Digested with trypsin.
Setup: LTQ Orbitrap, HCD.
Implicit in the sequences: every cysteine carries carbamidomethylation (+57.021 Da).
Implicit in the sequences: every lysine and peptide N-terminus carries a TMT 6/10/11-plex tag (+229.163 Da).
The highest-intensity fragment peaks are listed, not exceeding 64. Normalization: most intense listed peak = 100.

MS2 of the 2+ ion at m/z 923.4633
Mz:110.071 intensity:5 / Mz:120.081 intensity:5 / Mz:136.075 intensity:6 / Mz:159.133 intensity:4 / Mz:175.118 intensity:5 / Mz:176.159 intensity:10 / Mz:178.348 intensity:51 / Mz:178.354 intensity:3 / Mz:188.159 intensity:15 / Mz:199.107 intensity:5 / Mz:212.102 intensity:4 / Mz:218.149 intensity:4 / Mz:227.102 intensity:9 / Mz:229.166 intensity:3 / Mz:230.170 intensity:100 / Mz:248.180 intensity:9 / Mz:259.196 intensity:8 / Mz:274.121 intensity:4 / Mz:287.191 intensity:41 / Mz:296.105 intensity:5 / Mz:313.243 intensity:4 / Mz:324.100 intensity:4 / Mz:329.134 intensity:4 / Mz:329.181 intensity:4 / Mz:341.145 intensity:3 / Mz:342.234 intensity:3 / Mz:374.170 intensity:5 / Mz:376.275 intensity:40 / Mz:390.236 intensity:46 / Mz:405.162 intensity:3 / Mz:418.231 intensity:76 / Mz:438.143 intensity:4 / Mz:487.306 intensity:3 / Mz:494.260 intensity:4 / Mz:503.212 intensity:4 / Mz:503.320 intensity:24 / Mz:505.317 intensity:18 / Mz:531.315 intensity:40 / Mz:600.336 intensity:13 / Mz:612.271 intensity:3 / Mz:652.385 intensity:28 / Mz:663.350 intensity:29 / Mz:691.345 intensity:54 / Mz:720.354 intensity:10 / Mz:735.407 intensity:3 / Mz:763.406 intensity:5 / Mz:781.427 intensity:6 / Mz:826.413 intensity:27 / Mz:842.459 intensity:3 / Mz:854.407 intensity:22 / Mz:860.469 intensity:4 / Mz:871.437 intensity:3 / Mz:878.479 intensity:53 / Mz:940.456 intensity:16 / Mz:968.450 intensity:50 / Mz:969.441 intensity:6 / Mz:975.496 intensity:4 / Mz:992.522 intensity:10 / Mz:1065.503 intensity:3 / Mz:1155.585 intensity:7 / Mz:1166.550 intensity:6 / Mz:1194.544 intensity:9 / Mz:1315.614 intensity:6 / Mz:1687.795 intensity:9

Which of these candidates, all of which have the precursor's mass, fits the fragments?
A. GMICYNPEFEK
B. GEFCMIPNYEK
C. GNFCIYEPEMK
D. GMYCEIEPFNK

Option: A; peptide: GMICYNPEFEK. The counts of b and y ions that match are 16 for A, 3 for B, 2 for C and 3 for D.

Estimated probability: 99%
Peak identities:
| m/z | ion |
|---|---|
| 376.275 | y1 |
| 505.317 | y2 |
| 652.385 | y3 |
| 781.427 | y4 |
| 878.479 | y5 |
| 992.522 | y6 |
| 1155.585 | y7 |
| 1315.614 | y8 |
| 287.191 | b1 |
| 418.231 | b2 |
| 531.315 | b3 |
| 691.345 | b4 |
| 854.407 | b5 |
| 968.450 | b6 |
| 1065.503 | b7 |
| 1194.544 | b8 |
| 487.306 | y2-H2O |
| 860.469 | y5-H2O |
| 975.496 | y6-NH3 |
| 259.196 | a1 |
| 390.236 | a2 |
| 503.320 | a3 |
| 663.350 | a4 |
| 826.413 | a5 |
| 940.456 | a6 |
| 1166.550 | a8 |
| 199.107 | internal PE-CO |
| 212.102 | internal NP |
| 227.102 | internal PE |
| 274.121 | internal IC |
| 296.105 | internal CY-CO |
| 324.100 | internal CY |
| 341.145 | internal NPE |
| 374.170 | internal PEF |
| 405.162 | internal MIC |
| 438.143 | internal CYN |
| 503.212 | internal PEFE |
| 120.081 | immonium F |
| 136.075 | immonium Y |
| 230.170 | cleaved tag |